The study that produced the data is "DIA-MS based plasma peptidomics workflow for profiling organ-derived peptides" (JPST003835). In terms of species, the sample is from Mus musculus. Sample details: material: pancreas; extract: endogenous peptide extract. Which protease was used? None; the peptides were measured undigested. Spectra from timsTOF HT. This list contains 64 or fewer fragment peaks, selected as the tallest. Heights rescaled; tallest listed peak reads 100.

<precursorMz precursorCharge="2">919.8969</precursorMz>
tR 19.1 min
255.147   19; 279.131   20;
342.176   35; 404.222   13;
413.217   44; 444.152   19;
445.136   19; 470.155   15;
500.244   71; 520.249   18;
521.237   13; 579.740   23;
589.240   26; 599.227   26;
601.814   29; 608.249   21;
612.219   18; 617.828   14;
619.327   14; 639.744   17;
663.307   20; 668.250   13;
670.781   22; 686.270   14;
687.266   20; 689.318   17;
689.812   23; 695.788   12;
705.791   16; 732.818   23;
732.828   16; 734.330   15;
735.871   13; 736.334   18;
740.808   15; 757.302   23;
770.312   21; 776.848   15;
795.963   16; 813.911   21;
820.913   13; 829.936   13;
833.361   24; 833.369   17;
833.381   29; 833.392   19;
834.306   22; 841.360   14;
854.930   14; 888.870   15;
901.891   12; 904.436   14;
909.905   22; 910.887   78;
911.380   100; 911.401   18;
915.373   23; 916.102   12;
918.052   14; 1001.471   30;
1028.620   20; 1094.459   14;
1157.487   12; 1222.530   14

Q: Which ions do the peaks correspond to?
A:
255.147	y2
342.176	y3
413.217	y4
500.244	y5
663.307	y6
689.318	y12 2+
732.828	y13 2+
833.369	y15 2+
599.227	b5
686.270	b6
1222.530	y11-H2O
444.152	b4-H2O
445.136	b4-NH3
668.250	b6-H2O
579.740	b10-H2O 2+
740.808	b13-NH3 2+
833.361	b15-H2O 2+
910.887	p-H2O 2+
911.380	p-NH3 2+

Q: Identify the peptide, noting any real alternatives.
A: (+42.01)-MNSSHSFNQTYSASVH 99%

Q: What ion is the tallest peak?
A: You are looking at p-NH3 2+ at m/z 911.380, which corresponds to the whole peptide after loss of ammonia.

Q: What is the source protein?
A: Keratin, type I cytoskeletal 23 (Krt23, Q99PS0), residues 1 to 16.